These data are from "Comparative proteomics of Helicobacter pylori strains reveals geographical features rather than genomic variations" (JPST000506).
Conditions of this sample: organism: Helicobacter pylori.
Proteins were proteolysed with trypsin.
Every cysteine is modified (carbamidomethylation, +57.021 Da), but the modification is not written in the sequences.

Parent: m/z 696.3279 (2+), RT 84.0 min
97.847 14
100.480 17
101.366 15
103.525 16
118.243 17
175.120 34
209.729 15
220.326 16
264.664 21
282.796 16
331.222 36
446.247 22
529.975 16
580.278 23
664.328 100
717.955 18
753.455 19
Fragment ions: 175.120 [y1], 331.222 [y2], 446.247 [y3], 664.328 [prec-CH4SO++]
Best candidate: KGTWM(ox)NPDDRR
Chance of being right: 0.90
Modifications: oxidation on M5
Error: +0.0 ppm
Explained intensity: 46%
Bonds covered: 3 of 10
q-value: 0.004